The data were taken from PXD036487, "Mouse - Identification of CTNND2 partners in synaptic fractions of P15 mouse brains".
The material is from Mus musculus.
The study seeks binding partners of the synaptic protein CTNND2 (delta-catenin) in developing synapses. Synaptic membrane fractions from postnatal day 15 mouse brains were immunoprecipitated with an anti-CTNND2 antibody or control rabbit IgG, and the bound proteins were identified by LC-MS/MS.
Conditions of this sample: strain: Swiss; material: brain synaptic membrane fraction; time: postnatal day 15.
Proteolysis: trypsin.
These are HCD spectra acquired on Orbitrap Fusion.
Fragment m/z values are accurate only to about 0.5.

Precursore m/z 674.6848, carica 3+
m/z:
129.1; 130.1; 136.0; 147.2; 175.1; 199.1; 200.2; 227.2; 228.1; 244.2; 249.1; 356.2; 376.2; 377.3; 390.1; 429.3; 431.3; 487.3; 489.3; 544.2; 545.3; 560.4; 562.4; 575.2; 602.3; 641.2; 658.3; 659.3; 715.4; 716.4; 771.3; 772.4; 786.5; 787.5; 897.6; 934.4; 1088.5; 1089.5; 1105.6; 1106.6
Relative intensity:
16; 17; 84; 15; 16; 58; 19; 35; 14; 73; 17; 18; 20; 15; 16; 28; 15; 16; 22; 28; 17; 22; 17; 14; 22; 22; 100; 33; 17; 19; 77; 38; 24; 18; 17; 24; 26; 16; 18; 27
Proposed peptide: ILEFVLAMGNYLNDGQPK - near certain
PTMs: none
Molecular formula: C92H144N22O27S
Theoretical neutral mass: 2021.0292 Da
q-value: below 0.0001
Residues whose order the peaks leave open: F4-V5, G9-N10, G15-Q16
Fragment ions: y1-H2O+ at 129.1, y1-NH3+ at 130.1, immonium Y at 136.0, y1+ at 147.2, a2+ at 199.1, b2+ at 227.2, y2+ at 244.2, b3+ at 356.2, y4+ at 429.3, y5+ at 544.2, b5+ at 602.3, y6-NH3+ at 641.2, y6+ at 658.3, y6+ iso1 at 659.3, b6+ at 715.4, y7+ at 771.3, y7+ iso1 at 772.4, b7+ at 786.5, y8+ at 934.4, b10+ at 1088.5, b10+ iso1 at 1089.5, y10+ at 1105.6